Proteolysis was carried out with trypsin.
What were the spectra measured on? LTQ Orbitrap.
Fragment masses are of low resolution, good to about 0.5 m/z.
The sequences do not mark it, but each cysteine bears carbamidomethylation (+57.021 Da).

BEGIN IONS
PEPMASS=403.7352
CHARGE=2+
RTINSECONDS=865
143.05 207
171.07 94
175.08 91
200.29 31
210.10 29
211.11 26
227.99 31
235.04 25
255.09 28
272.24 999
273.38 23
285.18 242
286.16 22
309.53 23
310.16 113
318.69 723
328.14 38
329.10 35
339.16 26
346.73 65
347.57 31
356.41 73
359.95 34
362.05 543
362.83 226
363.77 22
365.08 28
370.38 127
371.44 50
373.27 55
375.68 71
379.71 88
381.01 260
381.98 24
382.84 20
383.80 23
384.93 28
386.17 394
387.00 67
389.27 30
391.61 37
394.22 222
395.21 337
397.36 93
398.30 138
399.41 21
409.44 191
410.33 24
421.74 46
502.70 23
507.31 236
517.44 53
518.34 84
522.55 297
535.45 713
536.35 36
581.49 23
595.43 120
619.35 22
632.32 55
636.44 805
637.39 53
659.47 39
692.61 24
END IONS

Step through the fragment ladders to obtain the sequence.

Precursor neutral mass is 805.456 Da (m/z 403.7352, charge state 2+).

Series: y; read from: C-terminus; start: water plus a proton (19.018):
y1 175.08: +156.06 = R
y2 272.24: +97.16 = P
y3 409.44: +137.20 = H
y4 522.55: +113.11 = L/I
y5 636.44: +113.89 = N
Remainder from the last y ion to MH+: 170.02 = a mass that would fit A + V, or G + L/I

b ladder as read from the N-terminus, with a proton (1.007) as the base:
b2 171.07: +170.06 = a mass that would fit A + V, or G + L/I
b3 285.18: +114.11 = N
b4 398.30: +113.12 = L/I
b5 535.45: +137.15 = H
b6 632.32: +96.87 = P
What is left from the last b ion to MH+ less water: 156.13 = R

What the steps support is [170.06 Da]NLHPR; they leave the rest open. Mass does not tell L from I, so L stands for either.

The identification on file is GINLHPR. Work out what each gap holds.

GI weighs 170.106, for the gap of 170.06.
Calculated mass 805.456 Da; observed 805.456 Da.

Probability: 95%
Explained peaks: 143.05 [a2], 171.07 [b2], 175.08 [y1], 272.24 [y2], 285.18 [b3], 318.69 [y5(2+)], 395.21 [parent-H2O(2+)], 398.30 [b4], 399.41 [b4 M+1], 409.44 [y3], 410.33 [y3 M+1], 517.44 [b5-H2O], 518.34 [b5-NH3], 522.55 [y4], 535.45 [b5], 536.35 [b5 M+1], 619.35 [y5-NH3], 632.32 [b6], 636.44 [y5], 637.39 [y5 M+1]